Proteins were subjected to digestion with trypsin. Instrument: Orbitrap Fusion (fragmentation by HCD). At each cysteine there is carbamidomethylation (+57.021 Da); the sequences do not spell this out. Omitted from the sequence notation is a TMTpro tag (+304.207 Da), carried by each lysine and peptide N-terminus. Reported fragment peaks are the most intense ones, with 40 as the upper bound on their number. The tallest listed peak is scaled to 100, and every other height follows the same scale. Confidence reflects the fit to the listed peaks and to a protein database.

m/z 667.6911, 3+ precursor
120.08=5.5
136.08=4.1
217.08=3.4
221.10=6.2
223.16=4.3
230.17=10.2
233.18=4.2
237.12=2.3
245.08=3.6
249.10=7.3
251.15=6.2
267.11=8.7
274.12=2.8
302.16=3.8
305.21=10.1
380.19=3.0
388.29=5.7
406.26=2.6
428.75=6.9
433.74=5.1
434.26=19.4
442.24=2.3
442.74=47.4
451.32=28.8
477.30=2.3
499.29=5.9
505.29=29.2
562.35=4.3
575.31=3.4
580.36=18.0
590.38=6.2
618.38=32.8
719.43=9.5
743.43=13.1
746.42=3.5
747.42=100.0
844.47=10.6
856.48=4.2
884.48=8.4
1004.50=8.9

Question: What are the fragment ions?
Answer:
136.08 → Y immonium
223.16 → int(HL-CO)
249.10 → int(EH-H2O)
251.15 → int(HL)
267.11 → int(EH)
274.12 → int(LC)
305.21 → cleaved tag
380.19 → int(LEH)
406.26 → a1
433.74 → b5-H2O(2+)
434.26 → b1
442.74 → b5(2+)
451.32 → y1
477.30 → a2
499.29 → b6(2+)
505.29 → b2
562.35 → y2-H2O
580.36 → y2
590.38 → a3
618.38 → b3
719.43 → a4
743.43 → y3
747.42 → b4
844.47 → y4
856.48 → a5
884.48 → b5
1004.50 → y5

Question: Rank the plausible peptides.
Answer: EALEHLCTYEK, probability 99%